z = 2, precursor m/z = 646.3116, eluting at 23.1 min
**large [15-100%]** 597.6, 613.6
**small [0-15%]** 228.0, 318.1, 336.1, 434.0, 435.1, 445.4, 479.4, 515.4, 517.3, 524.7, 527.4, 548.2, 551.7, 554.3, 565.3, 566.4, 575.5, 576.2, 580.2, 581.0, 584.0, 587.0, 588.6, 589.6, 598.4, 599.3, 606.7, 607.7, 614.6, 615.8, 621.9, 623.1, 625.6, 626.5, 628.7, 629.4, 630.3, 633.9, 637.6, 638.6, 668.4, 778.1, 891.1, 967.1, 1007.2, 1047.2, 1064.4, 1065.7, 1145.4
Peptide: ARGPGGS[Phospho]PSGLQK, 90%
Precursor mass error: +0.4 ppm
Interpreted peaks: 565.3 is b7-H3PO4 | 566.4 is b7-H3PO4 13C | 597.6 is parent-H3PO4^2+ | 629.4 is y6 | 630.3 is y6 13C | 637.6 is parent-H2O^2+ | 1064.4 is y11 | 1145.4 is b12

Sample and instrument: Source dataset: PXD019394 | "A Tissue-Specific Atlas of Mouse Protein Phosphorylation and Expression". Sample: Mus musculus. Recorded for this sample: run type: fraction series; material: testis; extract: phosphopeptides, SCX-IMAC enrichment; fraction: 11. Protease for the digest: trypsin. Mass spectrometer LTQ Orbitrap, fragmentation CID. Fragment m/z values are accurate only to about 0.5.